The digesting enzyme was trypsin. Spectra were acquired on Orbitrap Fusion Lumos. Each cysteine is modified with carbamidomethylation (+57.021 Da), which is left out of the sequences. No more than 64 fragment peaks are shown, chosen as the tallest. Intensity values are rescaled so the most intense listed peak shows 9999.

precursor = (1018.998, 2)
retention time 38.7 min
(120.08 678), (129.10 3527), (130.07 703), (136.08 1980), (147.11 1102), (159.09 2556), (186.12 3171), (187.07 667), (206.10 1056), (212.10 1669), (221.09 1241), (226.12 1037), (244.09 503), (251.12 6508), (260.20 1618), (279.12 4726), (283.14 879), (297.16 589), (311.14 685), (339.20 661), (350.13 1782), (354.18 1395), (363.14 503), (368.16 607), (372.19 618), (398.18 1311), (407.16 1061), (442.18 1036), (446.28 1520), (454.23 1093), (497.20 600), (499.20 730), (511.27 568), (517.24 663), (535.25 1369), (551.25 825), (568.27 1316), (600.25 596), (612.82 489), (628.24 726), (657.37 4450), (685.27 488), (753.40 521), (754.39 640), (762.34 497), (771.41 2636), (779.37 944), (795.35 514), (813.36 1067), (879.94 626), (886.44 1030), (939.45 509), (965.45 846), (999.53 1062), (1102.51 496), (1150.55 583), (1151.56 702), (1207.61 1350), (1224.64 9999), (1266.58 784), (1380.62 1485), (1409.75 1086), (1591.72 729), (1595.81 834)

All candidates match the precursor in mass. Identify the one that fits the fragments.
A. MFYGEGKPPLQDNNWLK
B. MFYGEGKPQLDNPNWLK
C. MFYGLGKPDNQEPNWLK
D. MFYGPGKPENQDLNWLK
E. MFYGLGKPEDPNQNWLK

MFYGEGKPQLDNPNWLK, option B.

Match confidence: 99%
Fragment matches: 147.11 = y1, 260.20 = y2, 446.28 = y3, 657.37 = y5, 771.41 = y6, 886.44 = y7, 999.53 = y8, 1224.64 = y10, 612.82 = y10++, 1409.75 = y12, 1595.81 = y14, 879.94 = y15++, 279.12 = b2, 442.18 = b3, 499.20 = b4, 628.24 = b5, 685.27 = b6, 813.36 = b7, 1151.56 = b10, 1266.58 = b11, 1380.62 = b12, 1591.72 = b14, 129.10 = y1-H2O, 754.39 = y6-NH3, 1207.61 = y10-NH3, 795.35 = b7-H2O, 251.12 = a2, 600.25 = a5, 186.12 = internal-GK, 187.07 = internal-GE, 212.10 = internal-NP, 221.09 = internal-YG, 226.12 = internal-PQ, 244.09 = internal-GEG, 283.14 = internal-FY-CO, 311.14 = internal-FY, 339.20 = internal-PQL, 350.13 = internal-YGE, 368.16 = internal-FYG, 372.19 = internal-GEGK, 398.18 = internal-PNW, 407.16 = internal-YGEG, 454.23 = internal-PQLD, 497.20 = internal-FYGE, 511.27 = internal-PNWL, 568.27 = internal-PQLDN, 120.08 = imm(F), 136.08 = imm(Y), 159.09 = imm(W)